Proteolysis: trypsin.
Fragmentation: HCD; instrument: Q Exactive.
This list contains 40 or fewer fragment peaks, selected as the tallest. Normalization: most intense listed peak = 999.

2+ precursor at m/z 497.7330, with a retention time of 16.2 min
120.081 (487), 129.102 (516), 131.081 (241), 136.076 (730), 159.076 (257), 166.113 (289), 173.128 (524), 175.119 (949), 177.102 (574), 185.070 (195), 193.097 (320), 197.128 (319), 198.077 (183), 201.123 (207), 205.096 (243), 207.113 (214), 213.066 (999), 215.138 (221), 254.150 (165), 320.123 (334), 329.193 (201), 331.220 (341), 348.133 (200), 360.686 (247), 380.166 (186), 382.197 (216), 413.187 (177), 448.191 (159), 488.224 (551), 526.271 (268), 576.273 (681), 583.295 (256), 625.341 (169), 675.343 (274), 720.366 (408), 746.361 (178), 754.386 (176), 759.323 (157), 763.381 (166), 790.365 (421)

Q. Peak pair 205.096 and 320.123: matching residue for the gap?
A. With a residue mass of 115.027, aspartate (D) matches the gap of 115.027.

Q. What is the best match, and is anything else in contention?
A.
1. GFDVGQSER (prob. 0.98)

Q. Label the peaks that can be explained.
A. y1 = 175.119, y5 = 576.273, a2 = 177.102, immonium F = 120.081, y7 = 790.365, b3 = 320.123, y6 = 675.343, b2 = 205.096

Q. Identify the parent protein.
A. Peptidyl-prolyl cis-trans isomerase FKBP16-4, chloroplastic (FKBP16-4, Q9SR70), residues 155 to 163 (not unique: other genes encoding it, 1).